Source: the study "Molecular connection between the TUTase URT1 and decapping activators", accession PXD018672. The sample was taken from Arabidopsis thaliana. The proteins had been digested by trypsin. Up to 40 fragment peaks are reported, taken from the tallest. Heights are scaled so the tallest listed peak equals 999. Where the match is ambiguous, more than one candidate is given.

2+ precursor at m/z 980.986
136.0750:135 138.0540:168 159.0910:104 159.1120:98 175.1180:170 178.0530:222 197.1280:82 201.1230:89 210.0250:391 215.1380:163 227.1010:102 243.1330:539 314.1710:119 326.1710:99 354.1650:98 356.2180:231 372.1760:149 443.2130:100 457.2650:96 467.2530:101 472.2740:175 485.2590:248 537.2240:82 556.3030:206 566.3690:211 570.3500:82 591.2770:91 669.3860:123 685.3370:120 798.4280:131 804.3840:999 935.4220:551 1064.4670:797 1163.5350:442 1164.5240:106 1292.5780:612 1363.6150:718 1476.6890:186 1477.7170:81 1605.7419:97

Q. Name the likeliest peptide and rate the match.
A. LELELAEVEMPGLMAC(cam)R - almost certain

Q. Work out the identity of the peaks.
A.
y1 175.12
a2 215.14
b2 243.13
internal ELA 314.17
internal ELE-H2O 354.17
b3 356.22
internal ELE 372.18
internal ELAE 443.21
a4 457.27
b4-H2O 467.25
b4 485.26
y4 537.22
b6 669.39
b7 798.43
y7 804.38
y8 935.42
y9 1064.47
y10 1163.54
y11 1292.58
y12 1363.62
y13 1476.69
y14 1605.74

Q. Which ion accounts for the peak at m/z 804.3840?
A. That peak, m/z 804.3840, is y7: the last 7 residues (PGLMACR), charge 1+.